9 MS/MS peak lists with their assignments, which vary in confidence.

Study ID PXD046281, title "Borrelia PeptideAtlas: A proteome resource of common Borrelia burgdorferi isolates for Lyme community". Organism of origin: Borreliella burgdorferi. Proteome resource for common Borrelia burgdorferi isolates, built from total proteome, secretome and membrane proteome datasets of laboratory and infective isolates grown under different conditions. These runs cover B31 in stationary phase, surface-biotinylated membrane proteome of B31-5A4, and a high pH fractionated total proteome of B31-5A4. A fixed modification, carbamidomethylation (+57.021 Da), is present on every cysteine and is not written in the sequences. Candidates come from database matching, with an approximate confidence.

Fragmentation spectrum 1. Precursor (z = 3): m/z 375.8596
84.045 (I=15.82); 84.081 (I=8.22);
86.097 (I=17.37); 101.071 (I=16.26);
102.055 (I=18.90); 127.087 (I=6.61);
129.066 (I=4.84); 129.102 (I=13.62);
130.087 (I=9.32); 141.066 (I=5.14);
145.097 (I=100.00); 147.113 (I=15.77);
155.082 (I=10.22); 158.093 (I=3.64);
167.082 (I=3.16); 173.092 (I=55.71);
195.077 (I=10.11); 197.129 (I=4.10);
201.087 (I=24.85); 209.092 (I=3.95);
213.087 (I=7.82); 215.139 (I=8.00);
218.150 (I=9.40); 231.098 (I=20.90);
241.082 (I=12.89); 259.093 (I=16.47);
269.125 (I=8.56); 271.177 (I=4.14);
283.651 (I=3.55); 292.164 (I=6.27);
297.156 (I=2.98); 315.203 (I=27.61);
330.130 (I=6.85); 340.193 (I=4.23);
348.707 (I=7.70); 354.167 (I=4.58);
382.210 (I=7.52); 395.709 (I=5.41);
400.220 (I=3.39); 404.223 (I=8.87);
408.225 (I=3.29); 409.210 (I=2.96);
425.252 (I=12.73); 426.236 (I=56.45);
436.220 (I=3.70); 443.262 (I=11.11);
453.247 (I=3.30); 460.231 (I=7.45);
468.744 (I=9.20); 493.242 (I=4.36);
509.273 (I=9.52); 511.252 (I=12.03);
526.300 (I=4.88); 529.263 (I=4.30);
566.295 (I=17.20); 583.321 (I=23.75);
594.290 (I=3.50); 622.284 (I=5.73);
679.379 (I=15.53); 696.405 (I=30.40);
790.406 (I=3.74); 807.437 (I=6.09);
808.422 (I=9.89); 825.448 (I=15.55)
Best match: unassigned

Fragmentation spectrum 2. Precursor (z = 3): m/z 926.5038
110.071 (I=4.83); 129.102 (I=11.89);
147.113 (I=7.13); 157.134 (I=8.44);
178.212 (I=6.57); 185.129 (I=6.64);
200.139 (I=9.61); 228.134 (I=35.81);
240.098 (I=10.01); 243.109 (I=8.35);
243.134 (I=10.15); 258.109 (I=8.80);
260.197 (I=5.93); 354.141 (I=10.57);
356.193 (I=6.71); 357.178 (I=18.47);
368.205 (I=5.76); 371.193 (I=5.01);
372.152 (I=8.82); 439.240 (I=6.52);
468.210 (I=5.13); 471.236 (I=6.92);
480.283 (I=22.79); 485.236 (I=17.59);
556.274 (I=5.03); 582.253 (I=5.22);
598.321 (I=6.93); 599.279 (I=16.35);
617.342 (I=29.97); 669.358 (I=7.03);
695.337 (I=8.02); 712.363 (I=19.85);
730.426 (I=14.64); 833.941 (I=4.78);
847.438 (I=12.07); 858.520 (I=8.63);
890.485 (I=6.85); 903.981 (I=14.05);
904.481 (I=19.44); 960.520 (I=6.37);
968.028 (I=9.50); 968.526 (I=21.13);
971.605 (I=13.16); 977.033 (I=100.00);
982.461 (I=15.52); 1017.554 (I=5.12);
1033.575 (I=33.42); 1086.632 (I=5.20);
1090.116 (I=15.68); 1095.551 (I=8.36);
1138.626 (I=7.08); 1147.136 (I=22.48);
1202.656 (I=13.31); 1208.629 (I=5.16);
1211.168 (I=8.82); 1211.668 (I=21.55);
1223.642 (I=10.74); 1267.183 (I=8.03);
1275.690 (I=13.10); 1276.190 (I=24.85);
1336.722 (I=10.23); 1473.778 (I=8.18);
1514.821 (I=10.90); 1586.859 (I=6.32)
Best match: [Acetyl]-AIEQ[Deamidated]NLIPNRAPTTEDLKLHGYLK
Conf.: fair
Not ruled out: [Acetyl]-AIEQN[Deamidated]LIPNRAPTTEDLKLHGYLK - speculative
Interpreted peaks for the leading candidate: 147.113 = y1+ +K, 260.197 = y2+ +L, 480.283 = y4+ +GY, 617.342 = y5+ +H, 730.426 = y6+ +L, 858.520 = y7+ +K, 971.605 = y8+ +L, 1086.632 = y9+ +D, 1514.821 = y13+, 977.033 = y17++, 1033.575 = y18++ +I, 1090.116 = y19++ +L, 1147.136 = y20++ +N, 1211.668 = y21++ +Q[Deamidated], 1276.190 = y22++ +E, 129.102 = y1-H2O+, 968.028 = y17-H2O++, 968.526 = y17-NH3++, 1138.626 = y20-NH3++, 1202.656 = y21-H2O++, 1267.183 = y22-H2O++, 904.481 = b8-H2O+, 200.139 = NL-CO internal, 228.134 = NL internal, 243.134 = IE internal, 357.178 = Q[Deamidated]NL internal, 368.205 = PNR internal, 371.193 = APTT internal, 439.240 = PNRA internal, 471.236 = LHGY internal, 110.071 = imm H

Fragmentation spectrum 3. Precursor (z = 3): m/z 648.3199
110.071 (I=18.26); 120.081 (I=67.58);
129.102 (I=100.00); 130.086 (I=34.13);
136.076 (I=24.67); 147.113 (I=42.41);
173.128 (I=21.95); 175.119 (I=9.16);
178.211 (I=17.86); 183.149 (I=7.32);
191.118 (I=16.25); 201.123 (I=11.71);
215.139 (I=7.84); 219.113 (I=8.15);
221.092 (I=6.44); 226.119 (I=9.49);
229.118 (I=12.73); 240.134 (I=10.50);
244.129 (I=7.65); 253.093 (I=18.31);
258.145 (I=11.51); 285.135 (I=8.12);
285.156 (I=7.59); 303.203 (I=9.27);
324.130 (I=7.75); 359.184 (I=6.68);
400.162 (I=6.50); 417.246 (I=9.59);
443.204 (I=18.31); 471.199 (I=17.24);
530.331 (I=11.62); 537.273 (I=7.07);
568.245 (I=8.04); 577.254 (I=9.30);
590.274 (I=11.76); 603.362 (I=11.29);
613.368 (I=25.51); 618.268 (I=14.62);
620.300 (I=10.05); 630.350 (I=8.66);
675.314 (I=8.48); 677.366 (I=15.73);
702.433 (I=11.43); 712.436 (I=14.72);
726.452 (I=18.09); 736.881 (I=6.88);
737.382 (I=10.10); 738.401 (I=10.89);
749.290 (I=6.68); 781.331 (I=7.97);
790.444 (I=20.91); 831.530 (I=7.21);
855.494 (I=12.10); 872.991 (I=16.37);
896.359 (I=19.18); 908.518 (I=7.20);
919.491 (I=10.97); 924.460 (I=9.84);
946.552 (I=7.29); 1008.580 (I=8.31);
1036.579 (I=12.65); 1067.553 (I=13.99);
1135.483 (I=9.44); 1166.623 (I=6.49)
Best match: FADHFYDKEIM[Oxidation]INGVK
Conf.: firm
Not ruled out: none found
Modified residues: oxidation on M11; Theoretical neutral mass: 1941.9295 Da; Bonds covered: 13 of 15
Interpreted peaks: 147.113 = y1+ +K, 303.203 = y3+ +GV, 417.246 = y4+ +N, 530.331 = y5+ +I, 677.366 = y6+ +M[Oxidation], 790.444 = y7+ +I, 919.491 = y8+ +E, 736.881 = y12++, 537.273 = y13+++ +H, 219.113 = b2+ +FA, 471.199 = b4+ +DH, 618.268 = b5+ +F, 781.331 = b6+ +Y, 896.359 = b7+ +D, 577.254 = b9++ +KE, 129.102 = y1-H2O+, 130.086 = y1-NH3+, 613.368 = y6-CH4SO+, 726.452 = y7-CH4SO+, 855.494 = y8-CH4SO+, 1135.483 = b9-H2O+, 568.245 = b9-H2O++, 191.118 = a2+, 443.204 = a4+, 590.274 = a5+, 240.134 = KE-H2O internal, 244.129 = DK internal, 253.093 = DH internal, 258.145 = KE internal, 285.135 = HF internal, 285.156 = ING internal, 324.130 = ADH internal, 400.162 = DHF internal, 110.071 = imm H, 120.081 = imm F, 136.076 = imm Y, 737.382 = y12++ isotope

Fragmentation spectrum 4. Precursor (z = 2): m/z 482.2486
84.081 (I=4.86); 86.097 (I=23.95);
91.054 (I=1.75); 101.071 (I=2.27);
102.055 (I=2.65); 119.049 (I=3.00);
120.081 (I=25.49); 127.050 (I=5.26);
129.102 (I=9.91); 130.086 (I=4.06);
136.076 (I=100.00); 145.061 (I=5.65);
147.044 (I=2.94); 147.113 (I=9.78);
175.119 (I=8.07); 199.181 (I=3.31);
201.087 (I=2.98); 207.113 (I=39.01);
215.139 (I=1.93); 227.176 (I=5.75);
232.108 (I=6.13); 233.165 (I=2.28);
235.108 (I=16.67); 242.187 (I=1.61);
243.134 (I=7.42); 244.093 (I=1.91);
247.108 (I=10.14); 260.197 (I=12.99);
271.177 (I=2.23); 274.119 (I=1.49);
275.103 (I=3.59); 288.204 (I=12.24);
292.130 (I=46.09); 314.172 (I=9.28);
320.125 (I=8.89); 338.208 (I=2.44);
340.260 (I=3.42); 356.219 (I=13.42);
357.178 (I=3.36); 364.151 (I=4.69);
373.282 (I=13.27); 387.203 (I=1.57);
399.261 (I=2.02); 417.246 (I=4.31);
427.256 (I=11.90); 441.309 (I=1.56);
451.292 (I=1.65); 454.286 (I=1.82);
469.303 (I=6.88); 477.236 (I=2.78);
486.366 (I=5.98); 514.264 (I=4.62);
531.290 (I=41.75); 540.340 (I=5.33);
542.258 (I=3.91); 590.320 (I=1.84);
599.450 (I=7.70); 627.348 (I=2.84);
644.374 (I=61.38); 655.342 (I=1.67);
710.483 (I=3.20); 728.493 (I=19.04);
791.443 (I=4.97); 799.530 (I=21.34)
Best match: no peptide assigned

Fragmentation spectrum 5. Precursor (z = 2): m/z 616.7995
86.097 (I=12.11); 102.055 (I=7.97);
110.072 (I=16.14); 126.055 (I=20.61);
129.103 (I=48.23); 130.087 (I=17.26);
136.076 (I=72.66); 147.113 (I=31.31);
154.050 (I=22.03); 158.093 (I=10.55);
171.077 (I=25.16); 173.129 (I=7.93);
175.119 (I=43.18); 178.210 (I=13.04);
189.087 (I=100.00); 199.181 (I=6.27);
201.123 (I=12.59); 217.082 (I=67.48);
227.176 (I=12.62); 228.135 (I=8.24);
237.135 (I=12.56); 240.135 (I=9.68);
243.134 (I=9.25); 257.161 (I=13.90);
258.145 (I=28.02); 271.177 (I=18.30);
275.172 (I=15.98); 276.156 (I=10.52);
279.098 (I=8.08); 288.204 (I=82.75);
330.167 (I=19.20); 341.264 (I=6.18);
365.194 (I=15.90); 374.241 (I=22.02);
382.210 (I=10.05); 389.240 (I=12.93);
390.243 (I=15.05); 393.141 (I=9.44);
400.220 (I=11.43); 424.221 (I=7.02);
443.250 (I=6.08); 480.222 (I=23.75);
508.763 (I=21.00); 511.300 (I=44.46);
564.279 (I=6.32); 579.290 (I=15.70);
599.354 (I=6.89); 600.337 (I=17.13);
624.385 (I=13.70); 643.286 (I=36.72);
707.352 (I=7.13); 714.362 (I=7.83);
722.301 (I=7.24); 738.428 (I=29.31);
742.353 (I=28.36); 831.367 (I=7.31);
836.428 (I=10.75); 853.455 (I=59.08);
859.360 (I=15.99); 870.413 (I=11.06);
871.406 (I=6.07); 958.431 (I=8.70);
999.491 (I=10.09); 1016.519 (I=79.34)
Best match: SEYN[Deamidated]NLHVQK
Conf.: good
Not ruled out: SEYNN[Deamidated]LHVQK - speculative
The site of the modification is ambiguous.
Modified residues: deamidation on N4; Theoretical neutral mass: 1231.5833 Da; Bonds covered: 8 of 9
Interpreted peaks for the leading candidate: 147.113 = y1+ +K, 275.172 = y2+ +Q, 374.241 = y3+ +V, 511.300 = y4+ +H, 624.385 = y5+ +L, 738.428 = y6+ +N, 853.455 = y7+ +N[Deamidated], 1016.519 = y8+ +Y, 508.763 = y8++, 217.082 = b2+ +SE, 722.301 = b6+, 859.360 = b7+ +H, 958.431 = b8+ +V, 129.103 = y1-H2O+, 130.087 = y1-NH3+, 257.161 = y2-H2O+, 258.145 = y2-NH3+, 836.428 = y7-NH3+, 999.491 = y8-NH3+, 564.279 = y9-H2O++, 189.087 = a2+, 831.367 = a7+, 228.135 = NL internal, 237.135 = HV internal, 279.098 = YN[Deamidated] internal, 365.194 = NLH internal, 393.141 = YN[Deamidated]N internal, 480.222 = N[Deamidated]NLH internal, 86.097 = imm L/I, 102.055 = imm E, 110.072 = imm H, 136.076 = imm Y

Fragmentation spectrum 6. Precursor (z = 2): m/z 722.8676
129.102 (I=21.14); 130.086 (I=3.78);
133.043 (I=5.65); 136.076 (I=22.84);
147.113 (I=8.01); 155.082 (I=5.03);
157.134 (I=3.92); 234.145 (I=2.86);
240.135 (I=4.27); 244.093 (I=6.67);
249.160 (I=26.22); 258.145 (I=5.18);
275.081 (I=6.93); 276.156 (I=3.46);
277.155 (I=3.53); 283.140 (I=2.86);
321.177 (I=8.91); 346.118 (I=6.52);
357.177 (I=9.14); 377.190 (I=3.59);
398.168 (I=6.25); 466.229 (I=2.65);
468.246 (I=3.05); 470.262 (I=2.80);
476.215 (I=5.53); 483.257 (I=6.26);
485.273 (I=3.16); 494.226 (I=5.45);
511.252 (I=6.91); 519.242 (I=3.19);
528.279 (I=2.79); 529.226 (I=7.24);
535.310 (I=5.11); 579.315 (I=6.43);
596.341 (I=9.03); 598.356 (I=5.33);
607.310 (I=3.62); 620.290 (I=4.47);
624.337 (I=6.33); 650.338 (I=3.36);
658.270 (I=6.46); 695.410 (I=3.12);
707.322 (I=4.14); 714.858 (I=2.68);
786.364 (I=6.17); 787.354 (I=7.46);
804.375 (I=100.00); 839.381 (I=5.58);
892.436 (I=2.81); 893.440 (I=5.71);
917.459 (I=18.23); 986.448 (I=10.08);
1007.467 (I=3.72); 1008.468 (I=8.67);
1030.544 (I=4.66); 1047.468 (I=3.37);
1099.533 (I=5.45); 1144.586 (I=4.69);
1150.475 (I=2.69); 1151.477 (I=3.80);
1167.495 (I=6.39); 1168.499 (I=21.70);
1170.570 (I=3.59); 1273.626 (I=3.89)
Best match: not identified

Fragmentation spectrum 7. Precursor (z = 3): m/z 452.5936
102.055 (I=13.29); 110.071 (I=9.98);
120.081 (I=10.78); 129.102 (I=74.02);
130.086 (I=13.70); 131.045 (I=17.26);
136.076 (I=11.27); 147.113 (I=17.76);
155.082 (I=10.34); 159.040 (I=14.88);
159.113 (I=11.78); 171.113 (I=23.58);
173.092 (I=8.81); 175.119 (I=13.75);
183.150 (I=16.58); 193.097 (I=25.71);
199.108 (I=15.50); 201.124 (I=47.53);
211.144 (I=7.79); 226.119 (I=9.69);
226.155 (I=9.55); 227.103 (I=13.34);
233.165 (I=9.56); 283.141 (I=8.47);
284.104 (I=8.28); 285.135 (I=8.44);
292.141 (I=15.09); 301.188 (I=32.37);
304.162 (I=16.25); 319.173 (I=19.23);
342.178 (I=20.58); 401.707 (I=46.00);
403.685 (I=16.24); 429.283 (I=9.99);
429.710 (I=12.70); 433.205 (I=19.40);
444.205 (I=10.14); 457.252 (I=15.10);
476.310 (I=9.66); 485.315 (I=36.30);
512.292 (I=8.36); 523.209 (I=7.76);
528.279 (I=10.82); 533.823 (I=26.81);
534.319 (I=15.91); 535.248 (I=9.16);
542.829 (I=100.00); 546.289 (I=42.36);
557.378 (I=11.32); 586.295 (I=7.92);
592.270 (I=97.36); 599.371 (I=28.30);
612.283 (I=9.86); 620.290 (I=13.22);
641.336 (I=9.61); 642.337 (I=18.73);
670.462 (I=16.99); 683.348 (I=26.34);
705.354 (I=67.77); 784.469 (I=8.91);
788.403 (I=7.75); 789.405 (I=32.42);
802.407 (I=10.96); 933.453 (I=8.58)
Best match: [Acetyl]-DIDGNKLKKPGK as its M+1 isotope
Conf.: firm
Not ruled out: none found
Modified residues: acetylation on the N-terminus; Theoretical neutral mass: 1353.7616 Da; Bonds covered: 8 of 11
Interpreted peaks: 147.113 = y1+ +K, 301.188 = y3+ +PG, 429.283 = y4+ +K, 557.378 = y5+ +K, 670.462 = y6+ +L, 485.315 = y9++ +GNK, 542.829 = y10++ +D, 599.371 = y11++ +I, 129.102 = y1-H2O+, 130.086 = y1-NH3+, 533.823 = y10-H2O++, 534.319 = y10-NH3++

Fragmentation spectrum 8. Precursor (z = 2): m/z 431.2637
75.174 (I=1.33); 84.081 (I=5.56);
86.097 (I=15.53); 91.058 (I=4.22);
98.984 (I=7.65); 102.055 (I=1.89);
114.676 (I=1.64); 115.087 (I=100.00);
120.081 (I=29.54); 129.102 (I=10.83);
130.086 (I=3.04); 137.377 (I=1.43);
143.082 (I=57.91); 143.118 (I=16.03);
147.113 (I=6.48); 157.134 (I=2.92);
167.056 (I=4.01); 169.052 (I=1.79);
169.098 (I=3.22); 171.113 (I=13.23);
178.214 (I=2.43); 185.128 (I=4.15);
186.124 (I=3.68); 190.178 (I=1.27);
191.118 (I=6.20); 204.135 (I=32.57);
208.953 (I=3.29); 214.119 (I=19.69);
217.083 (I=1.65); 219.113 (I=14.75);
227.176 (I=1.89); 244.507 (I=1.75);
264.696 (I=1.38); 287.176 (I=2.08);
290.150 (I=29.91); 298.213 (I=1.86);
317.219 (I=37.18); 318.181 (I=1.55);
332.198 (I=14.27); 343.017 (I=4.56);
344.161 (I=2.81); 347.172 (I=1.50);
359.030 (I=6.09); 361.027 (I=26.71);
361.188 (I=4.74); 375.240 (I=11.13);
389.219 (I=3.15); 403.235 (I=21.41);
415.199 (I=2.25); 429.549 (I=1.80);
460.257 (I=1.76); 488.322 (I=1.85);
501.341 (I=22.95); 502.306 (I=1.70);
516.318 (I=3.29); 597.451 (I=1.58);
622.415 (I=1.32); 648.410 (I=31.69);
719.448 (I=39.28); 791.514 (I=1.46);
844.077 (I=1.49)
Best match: [Acetyl]-VAFAIIGK as its M+1 isotope
Conf.: good
Not ruled out: none found
Modified residues: acetylation on the N-terminus; Theoretical neutral mass: 859.5167 Da; Bonds covered: 6 of 7
Interpreted peaks: 147.113 = y1+ +K, 204.135 = y2+ +G, 317.219 = y3+ +I, 501.341 = y5+ +AI, 648.410 = y6+ +F, 719.448 = y7+ +A, 129.102 = y1-H2O+, 130.086 = y1-NH3+, 186.124 = y2-H2O+, 185.128 = a2+, 332.198 = a3+, 290.150 = AFA internal, 298.213 = AII internal, 403.235 = AFAI internal, 84.081 = imm K-NH3, 86.097 = imm L/I, 120.081 = imm F

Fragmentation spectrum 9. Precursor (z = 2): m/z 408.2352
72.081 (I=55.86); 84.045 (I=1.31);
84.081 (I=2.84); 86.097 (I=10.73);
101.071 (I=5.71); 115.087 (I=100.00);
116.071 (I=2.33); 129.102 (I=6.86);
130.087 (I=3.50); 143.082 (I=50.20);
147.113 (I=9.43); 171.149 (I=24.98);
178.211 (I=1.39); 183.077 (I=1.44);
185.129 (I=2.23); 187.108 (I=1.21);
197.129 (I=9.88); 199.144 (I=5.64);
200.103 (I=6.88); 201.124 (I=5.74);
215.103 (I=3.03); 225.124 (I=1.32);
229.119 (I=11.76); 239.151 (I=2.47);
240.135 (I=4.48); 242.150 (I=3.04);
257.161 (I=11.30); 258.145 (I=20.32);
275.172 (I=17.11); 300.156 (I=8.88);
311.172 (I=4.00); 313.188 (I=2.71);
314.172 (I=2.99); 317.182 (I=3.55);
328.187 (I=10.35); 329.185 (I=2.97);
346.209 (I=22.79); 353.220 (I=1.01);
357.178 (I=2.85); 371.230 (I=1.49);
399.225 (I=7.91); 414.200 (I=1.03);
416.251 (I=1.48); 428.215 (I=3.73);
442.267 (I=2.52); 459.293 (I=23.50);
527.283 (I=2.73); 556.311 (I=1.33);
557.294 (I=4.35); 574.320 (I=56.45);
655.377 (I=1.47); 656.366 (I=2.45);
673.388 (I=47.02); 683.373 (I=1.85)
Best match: [Acetyl]-VVDLAQK as its M+1 isotope
Conf.: good
Not ruled out: none found
Modified residues: acetylation on the N-terminus; Theoretical neutral mass: 813.4596 Da; Bonds covered: 6 of 6
Interpreted peaks: 147.113 = y1+ +K, 275.172 = y2+ +Q, 346.209 = y3+ +A, 459.293 = y4+ +L, 574.320 = y5+ +D, 673.388 = y6+ +V, 129.102 = y1-H2O+, 130.087 = y1-NH3+, 257.161 = y2-H2O+, 258.145 = y2-NH3+, 329.185 = y3-NH3+, 442.267 = y4-NH3+, 556.311 = y5-H2O+, 557.294 = y5-NH3+, 655.377 = y6-H2O+, 656.366 = y6-NH3+, 328.187 = a3+, 399.225 = precursor-NH3++, 185.129 = LA internal, 187.108 = VD-CO internal, 200.103 = AQ internal, 201.124 = DL-CO internal, 215.103 = VD internal, 229.119 = DL internal, 300.156 = DLA internal, 313.188 = LAQ internal, 428.215 = DLAQ internal, 72.081 = imm V, 84.045 = imm Q-NH3, 84.081 = imm K-NH3, 86.097 = imm L/I, 101.071 = imm Q